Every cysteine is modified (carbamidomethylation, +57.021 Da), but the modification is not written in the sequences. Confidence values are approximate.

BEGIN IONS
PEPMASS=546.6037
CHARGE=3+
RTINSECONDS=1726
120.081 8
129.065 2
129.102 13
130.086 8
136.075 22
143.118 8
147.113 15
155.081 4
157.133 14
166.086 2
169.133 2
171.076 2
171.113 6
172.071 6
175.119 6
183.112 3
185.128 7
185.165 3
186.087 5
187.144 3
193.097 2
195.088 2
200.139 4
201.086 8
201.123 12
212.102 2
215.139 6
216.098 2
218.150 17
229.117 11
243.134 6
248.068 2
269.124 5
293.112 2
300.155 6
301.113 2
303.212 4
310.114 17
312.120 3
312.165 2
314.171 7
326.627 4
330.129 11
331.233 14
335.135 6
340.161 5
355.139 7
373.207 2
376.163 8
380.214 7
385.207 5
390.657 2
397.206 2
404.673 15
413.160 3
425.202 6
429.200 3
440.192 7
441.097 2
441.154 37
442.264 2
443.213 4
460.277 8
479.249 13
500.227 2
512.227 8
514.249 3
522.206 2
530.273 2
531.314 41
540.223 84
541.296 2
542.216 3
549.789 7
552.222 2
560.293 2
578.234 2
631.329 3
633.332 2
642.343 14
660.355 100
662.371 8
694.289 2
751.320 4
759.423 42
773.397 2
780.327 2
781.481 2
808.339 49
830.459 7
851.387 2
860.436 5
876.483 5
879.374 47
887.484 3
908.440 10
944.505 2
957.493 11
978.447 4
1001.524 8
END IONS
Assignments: 129.065 = int GA | 129.102 = y1-H2O | 130.086 = y1-NH3 | 143.118 = int AV-CO | 147.113 = y1 | 155.081 = int PG | 157.133 = int LA-CO | 171.113 = int AV | 172.071 = int GGG | 185.128 = int LA | 186.087 = int GGA | 195.088 = int GH | 200.139 = y2-H2O | 201.086 = int EA | 201.123 = y2-NH3 | 212.102 = int PGG | 215.139 = int EL-CO | 218.150 = y2 | 229.117 = int VE | 243.134 = int EL | 269.124 = int PGGG | 300.155 = int AVE | 310.114 = b3 | 312.120 = int EAE-H2O | 314.171 = int AEL | 330.129 = int EAE | 331.233 = y3 | 340.161 = int PGGGA | 376.163 = b8++ | 380.214 = y7++ | 385.207 = int AELA | 404.673 = b9++ | 413.160 = a4 | 429.200 = int VEAE | 440.192 = b10++ | 441.154 = b4 | 442.264 = y4-H2O | 443.213 = int EAEL | 460.277 = y4 | 512.227 = a5 | 531.314 = y5 | 540.223 = b5 | 549.789 = y12++ | 642.343 = y6-H2O | 660.355 = y6 | 751.320 = b8 | 759.423 = y7 | 808.339 = b9 | 830.459 = y8 | 851.387 = a10 | 879.374 = b10 | 887.484 = y9 | 944.505 = y10 | 978.447 = b11 | 1001.524 = y11
Leading candidate: DGHMVPGGGAVEAELAK
Match confidence: secure, 99%
Elemental formula: C69H112N20O24S
Theoretical neutral mass: 1636.7879 Da
Mass error: +0.8 ppm
Bond coverage: 14 of 16
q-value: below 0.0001
Protein match: T-complex protein 1 subunit theta (NEZAVI_LOCUS10842, A0A9P0MSR5)
Location: 405-421
Residues the ladder does not order: D1-H3

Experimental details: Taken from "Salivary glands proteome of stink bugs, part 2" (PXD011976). Derived from Nezara viridula. Conditions of this sample: material: salivary glands; sex and stage: mature female; extract: soluble protein extract, trypsin digest. Enzyme used for proteolysis: trypsin. Instrument: Q Exactive Plus.